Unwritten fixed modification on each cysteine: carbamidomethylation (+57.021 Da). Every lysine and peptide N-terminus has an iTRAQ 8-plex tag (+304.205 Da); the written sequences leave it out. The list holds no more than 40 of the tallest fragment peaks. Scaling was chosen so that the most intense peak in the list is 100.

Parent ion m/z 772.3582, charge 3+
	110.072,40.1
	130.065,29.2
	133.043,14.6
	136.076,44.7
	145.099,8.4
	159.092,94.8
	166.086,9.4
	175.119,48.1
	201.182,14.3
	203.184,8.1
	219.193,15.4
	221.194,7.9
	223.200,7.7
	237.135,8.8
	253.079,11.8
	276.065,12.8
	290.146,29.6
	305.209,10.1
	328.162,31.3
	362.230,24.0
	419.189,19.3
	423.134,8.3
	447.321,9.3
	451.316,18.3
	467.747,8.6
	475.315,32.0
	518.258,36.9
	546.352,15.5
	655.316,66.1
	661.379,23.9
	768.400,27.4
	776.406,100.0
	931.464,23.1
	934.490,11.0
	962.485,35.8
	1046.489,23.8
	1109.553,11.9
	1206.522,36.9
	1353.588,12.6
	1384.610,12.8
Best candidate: GIADDWFCDYIHVEDR
Certainty: 99%
Lower-ranked matches: n/a
PTMs: only the fixed ones | Chemical formula: C96[13C]7H147N26[15N]O32S | Intensity explained: 85% | Backbone bonds with an ion: 15 of 15 | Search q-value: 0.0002 | Protein's organism: Penaeus vannamei | Measured neutral mass: 2314.053 Da | Order not shown by the fragments: none
Peak annotations:
	110.072,40.1 imm. H
	130.065,29.2 unassigned
	133.043,14.6 imm. C(cam)
	136.076,44.7 imm. Y
	145.099,8.4 unassigned
	159.092,94.8 imm. W
	166.086,9.4 unassigned
	175.119,48.1 y1
	201.182,14.3 unassigned
	203.184,8.1 unassigned
	219.193,15.4 unassigned
	221.194,7.9 unassigned
	223.200,7.7 unassigned
	237.135,8.8 int. HV
	253.079,11.8 unassigned
	276.065,12.8 int. CD
	290.146,29.6 y2
	305.209,10.1 unassigned
	328.162,31.3 y5++
	362.230,24.0 b1
	419.189,19.3 y3
	423.134,8.3 int. FCD
	447.321,9.3 a2
	451.316,18.3 unassigned
	467.747,8.6 unassigned
	475.315,32.0 b2
	518.258,36.9 y4
	546.352,15.5 b3
	655.316,66.1 y5
	661.379,23.9 b4
	768.400,27.4 y6
	776.406,100.0 b5
	931.464,23.1 y7
	934.490,11.0 a6
	962.485,35.8 b6
	1046.489,23.8 y8
	1109.553,11.9 b7
	1206.522,36.9 y9
	1353.588,12.6 y10
	1384.610,12.8 b9

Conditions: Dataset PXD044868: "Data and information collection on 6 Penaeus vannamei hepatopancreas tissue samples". organism=Penaeus vannamei. Protein cleavage by trypsin. Which instrument? Q Exactive HF.